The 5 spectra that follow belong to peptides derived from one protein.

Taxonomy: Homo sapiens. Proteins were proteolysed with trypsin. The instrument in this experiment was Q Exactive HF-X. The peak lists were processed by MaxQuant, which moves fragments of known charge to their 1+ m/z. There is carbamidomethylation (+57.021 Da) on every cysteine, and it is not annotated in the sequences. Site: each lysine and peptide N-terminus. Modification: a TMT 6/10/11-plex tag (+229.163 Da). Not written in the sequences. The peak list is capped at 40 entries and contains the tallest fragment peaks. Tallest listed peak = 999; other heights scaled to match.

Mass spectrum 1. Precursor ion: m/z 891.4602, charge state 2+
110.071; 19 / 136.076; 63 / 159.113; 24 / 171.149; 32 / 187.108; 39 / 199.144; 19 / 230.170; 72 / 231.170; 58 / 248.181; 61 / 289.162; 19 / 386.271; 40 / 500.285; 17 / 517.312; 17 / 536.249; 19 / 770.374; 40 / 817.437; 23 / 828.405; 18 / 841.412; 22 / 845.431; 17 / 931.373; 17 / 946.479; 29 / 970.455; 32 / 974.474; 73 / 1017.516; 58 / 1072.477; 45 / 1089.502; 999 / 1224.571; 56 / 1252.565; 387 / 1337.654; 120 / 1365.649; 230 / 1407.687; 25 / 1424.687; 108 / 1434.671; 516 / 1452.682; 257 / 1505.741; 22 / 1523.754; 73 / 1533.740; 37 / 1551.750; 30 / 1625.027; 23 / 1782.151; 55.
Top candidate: RMPCAEDYLSVVL
P(correct): 0.99
Next best: none found
Peaks accounted for:
110.071; 19 ? / 136.076; 63 immonium Y / 159.113; 24 int SV-CO / 171.149; 32 int VV-CO / 187.108; 39 int SV / 199.144; 19 int VV / 230.170; 72 tag ion / 231.170; 58 y2 / 248.181; 61 ? / 289.162; 19 ? / 386.271; 40 b1 / 500.285; 17 b2-NH3 / 517.312; 17 b2 / 536.249; 19 b7-H2O 2+ / 770.374; 40 ? / 817.437; 23 a5 / 828.405; 18 b5-NH3 / 841.412; 22 ? / 845.431; 17 b5 / 931.373; 17 ? / 946.479; 29 a6 / 970.455; 32 ? / 974.474; 73 b6 / 1017.516; 58 ? / 1072.477; 45 b7-NH3 / 1089.502; 999 b7 / 1224.571; 56 a8 / 1252.565; 387 b8 / 1337.654; 120 a9 / 1365.649; 230 b9 / 1407.687; 25 ? / 1424.687; 108 a10 / 1434.671; 516 b10-H2O / 1452.682; 257 b10 / 1505.741; 22 ? / 1523.754; 73 a11 / 1533.740; 37 b11-H2O / 1551.750; 30 b11 / 1625.027; 23 ? / 1782.151; 55 ?.

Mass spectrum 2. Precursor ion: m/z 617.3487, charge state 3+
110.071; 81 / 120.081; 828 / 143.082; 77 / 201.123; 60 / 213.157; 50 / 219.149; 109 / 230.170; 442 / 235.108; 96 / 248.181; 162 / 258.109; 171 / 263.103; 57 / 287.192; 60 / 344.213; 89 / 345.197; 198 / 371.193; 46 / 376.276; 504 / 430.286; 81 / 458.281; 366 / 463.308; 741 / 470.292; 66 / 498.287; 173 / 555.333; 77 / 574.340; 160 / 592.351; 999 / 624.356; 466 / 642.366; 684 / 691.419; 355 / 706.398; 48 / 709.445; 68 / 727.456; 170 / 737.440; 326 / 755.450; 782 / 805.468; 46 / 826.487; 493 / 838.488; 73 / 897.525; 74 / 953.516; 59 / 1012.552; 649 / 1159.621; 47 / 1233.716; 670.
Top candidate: DLPSLAADFVESK
P(correct): 0.99
Next best: none found
Peaks accounted for:
110.071; 81 ? / 120.081; 828 immonium F / 143.082; 77 int AA / 201.123; 60 int SL / 213.157; 50 ? / 219.149; 109 ? / 230.170; 442 tag ion / 235.108; 96 int DF-CO / 248.181; 162 ? / 258.109; 171 int AAD / 263.103; 57 int DF / 287.192; 60 ? / 344.213; 89 ? / 345.197; 198 b1 / 371.193; 46 int LAAD / 376.276; 504 y1 / 430.286; 81 a2 / 458.281; 366 b2 / 463.308; 741 y2 / 470.292; 66 ? / 498.287; 173 ? / 555.333; 77 b3 / 574.340; 160 y3-H2O / 592.351; 999 y3 / 624.356; 466 b4-H2O / 642.366; 684 b4 / 691.419; 355 y4 / 706.398; 48 ? / 709.445; 68 ? / 727.456; 170 a5 / 737.440; 326 b5-H2O / 755.450; 782 b5 / 805.468; 46 ? / 826.487; 493 b6 / 838.488; 73 y5 / 897.525; 74 b7 / 953.516; 59 y6 / 1012.552; 649 b8 / 1159.621; 47 b9 / 1233.716; 670 ?.

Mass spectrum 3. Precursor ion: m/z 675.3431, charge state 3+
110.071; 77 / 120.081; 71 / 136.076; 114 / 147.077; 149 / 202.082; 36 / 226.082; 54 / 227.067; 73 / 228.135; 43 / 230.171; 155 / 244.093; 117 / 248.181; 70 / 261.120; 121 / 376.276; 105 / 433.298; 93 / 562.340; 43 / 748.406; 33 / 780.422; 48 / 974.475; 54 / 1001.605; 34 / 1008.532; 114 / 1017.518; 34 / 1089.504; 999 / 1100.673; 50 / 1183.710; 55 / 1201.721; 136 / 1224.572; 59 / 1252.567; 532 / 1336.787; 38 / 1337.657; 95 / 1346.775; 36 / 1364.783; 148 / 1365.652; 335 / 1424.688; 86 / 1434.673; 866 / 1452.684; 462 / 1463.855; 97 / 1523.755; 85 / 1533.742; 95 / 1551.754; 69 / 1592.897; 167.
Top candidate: RMPCAEDYLSVVLNQ
P(correct): 0.99
Next best: none found
Peaks accounted for:
110.071; 77 ? / 120.081; 71 ? / 136.076; 114 immonium Y / 147.077; 149 y1 / 202.082; 36 ? / 226.082; 54 ? / 227.067; 73 ? / 228.135; 43 int LN / 230.171; 155 tag ion / 244.093; 117 y2-NH3 / 248.181; 70 ? / 261.120; 121 y2 / 376.276; 105 ? / 433.298; 93 ? / 562.340; 43 ? / 748.406; 33 ? / 780.422; 48 ? / 974.475; 54 b6 / 1001.605; 34 ? / 1008.532; 114 ? / 1017.518; 34 ? / 1089.504; 999 b7 / 1100.673; 50 ? / 1183.710; 55 ? / 1201.721; 136 ? / 1224.572; 59 a8 / 1252.567; 532 b8 / 1336.787; 38 ? / 1337.657; 95 a9 / 1346.775; 36 ? / 1364.783; 148 ? / 1365.652; 335 b9 / 1424.688; 86 a10 / 1434.673; 866 b10-H2O / 1452.684; 462 b10 / 1463.855; 97 ? / 1523.755; 85 a11 / 1533.742; 95 b11-H2O / 1551.754; 69 b11 / 1592.897; 167 ?.

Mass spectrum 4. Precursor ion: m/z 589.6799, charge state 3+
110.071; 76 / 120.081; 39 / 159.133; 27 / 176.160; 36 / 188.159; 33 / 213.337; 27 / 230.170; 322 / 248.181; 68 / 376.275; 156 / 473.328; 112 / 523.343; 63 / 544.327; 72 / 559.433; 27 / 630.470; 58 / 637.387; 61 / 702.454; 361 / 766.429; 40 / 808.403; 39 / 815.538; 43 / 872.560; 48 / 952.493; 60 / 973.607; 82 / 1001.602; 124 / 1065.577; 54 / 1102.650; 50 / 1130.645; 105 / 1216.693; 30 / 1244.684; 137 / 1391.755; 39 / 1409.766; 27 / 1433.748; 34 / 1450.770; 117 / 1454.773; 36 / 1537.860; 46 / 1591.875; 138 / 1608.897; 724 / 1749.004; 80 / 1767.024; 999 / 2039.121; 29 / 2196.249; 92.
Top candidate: KDLGEENFK
P(correct): 0.99
Next best: none found
Peaks accounted for:
110.071; 76 ? / 120.081; 39 immonium F / 159.133; 27 ? / 176.160; 36 ? / 188.159; 33 ? / 213.337; 27 ? / 230.170; 322 tag ion / 248.181; 68 ? / 376.275; 156 y1 / 473.328; 112 ? / 523.343; 63 y2 / 544.327; 72 ? / 559.433; 27 a1 / 630.470; 58 ? / 637.387; 61 y3 / 702.454; 361 b2 / 766.429; 40 y4 / 808.403; 39 ? / 815.538; 43 b3 / 872.560; 48 b4 / 952.493; 60 y6 / 973.607; 82 a5 / 1001.602; 124 b5 / 1065.577; 54 y7 / 1102.650; 50 a6 / 1130.645; 105 b6 / 1216.693; 30 a7 / 1244.684; 137 b7 / 1391.755; 39 b8 / 1409.766; 27 ? / 1433.748; 34 ? / 1450.770; 117 ? / 1454.773; 36 ? / 1537.860; 46 ? / 1591.875; 138 ? / 1608.897; 724 ? / 1749.004; 80 ? / 1767.024; 999 parent / 2039.121; 29 ? / 2196.249; 92 ?.

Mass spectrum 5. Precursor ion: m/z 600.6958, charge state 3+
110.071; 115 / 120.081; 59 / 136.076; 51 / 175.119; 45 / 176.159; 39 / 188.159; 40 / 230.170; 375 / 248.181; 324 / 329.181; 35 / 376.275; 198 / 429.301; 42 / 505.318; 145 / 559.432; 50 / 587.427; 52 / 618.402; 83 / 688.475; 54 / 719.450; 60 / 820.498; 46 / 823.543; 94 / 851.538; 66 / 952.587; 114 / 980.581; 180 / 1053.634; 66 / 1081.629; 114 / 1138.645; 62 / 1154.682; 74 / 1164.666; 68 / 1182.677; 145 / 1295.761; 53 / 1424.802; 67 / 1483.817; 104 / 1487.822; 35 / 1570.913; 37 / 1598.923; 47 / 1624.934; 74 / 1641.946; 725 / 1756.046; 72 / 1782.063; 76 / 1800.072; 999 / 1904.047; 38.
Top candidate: KTYETTLEK
P(correct): 0.99
Next best: none found
Peaks accounted for:
110.071; 115 ? / 120.081; 59 ? / 136.076; 51 immonium Y / 175.119; 45 ? / 176.159; 39 ? / 188.159; 40 ? / 230.170; 375 tag ion / 248.181; 324 ? / 329.181; 35 ? / 376.275; 198 y1 / 429.301; 42 ? / 505.318; 145 y2 / 559.432; 50 a1 / 587.427; 52 b1 / 618.402; 83 y3 / 688.475; 54 b2 / 719.450; 60 y4 / 820.498; 46 y5 / 823.543; 94 a3 / 851.538; 66 b3 / 952.587; 114 a4 / 980.581; 180 b4 / 1053.634; 66 a5 / 1081.629; 114 b5 / 1138.645; 62 ? / 1154.682; 74 a6 / 1164.666; 68 b6-H2O / 1182.677; 145 b6 / 1295.761; 53 b7 / 1424.802; 67 b8 / 1483.817; 104 ? / 1487.822; 35 ? / 1570.913; 37 ? / 1598.923; 47 ? / 1624.934; 74 ? / 1641.946; 725 ? / 1756.046; 72 ? / 1782.063; 76 ? / 1800.072; 999 parent / 1904.047; 38 ?.

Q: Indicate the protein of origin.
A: Albumin (ALB, P02768).

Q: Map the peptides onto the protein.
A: KDLGEENFK (36-44), DLPSLAADFVESK (325-337), KTYETTLEK (375-383), RMPCAEDYLSVVL (469-481), RMPCAEDYLSVVLNQ (469-483).

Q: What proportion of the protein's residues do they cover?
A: They account for 46 of the protein's 609 residues (8%).